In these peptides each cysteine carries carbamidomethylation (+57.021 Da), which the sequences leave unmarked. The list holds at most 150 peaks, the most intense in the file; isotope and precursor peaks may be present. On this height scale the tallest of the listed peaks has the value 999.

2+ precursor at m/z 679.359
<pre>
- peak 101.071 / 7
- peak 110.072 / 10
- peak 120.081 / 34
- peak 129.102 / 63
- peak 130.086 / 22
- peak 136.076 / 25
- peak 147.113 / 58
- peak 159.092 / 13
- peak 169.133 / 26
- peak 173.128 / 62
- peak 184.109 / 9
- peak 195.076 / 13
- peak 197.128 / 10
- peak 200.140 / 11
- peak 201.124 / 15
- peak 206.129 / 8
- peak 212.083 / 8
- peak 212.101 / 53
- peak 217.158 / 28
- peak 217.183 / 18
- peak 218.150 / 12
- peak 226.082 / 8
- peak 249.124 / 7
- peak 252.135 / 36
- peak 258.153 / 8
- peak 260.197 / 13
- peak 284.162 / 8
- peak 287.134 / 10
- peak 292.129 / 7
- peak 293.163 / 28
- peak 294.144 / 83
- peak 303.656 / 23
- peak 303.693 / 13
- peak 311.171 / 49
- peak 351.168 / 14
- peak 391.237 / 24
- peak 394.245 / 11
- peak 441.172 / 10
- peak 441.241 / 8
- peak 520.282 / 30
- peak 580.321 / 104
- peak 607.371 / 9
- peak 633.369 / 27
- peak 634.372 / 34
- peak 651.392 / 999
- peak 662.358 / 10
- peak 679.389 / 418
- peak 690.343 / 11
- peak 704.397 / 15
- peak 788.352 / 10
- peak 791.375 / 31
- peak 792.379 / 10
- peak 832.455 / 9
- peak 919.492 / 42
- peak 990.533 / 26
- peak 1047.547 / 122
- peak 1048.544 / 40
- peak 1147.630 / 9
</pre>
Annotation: 147.113 [y1]; 260.197 [y2]; 391.237 [y3]; 520.282 [y4]; 633.369 [y5]; 704.397 [y6]; 832.455 [y7]; 919.492 [y8]; 990.533 [y9]; 1047.547 [y10]; 212.101 [b2]; 311.171 [b3]; 129.102 [y1-H2O]; 130.086 [y1-NH3]; 195.076 [b2-NH3]; 293.163 [b3-H2O]; 294.144 [b3-NH3]; 351.168 [b4-NH3]; 184.109 [a2]; 287.134 [int ASQ]; 101.071 [Q immonium]; 1048.544 [y10+i]
Candidates, best first:
1) NPVGASQALEMIK (confidence 99%)
Chemical formula: C58H100N16O19S
Theoretical neutral mass: 1356.7071 Da
Cleavages seen: 11 of 12
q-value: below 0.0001
Protein match: Lipid II isoglutaminyl synthase (glutamine-hydrolyzing) subunit MurT (murT, A0AAX1K405)
Location: 322-334
Organism: Streptococcus mutans
Neutral mass: 1356.703 Da

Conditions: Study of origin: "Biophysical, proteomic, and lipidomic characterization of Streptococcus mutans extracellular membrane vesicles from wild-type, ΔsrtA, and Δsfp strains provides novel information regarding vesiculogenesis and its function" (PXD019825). In terms of species, the sample is from Streptococcus mutans serotype C. Bligh and Dyer protein extraction, trypsin/Lys-C digestion, nanoLC on C18 with a 260 min gradient, Q Exactive HF Orbitrap, label-free, data-dependent acquisition. The sample: material: cytoplasmic membrane; medium: Terleckyj defined medium; genotype: wild type. Protein digestion was performed with trypsin. Data were collected on Q Exactive HF.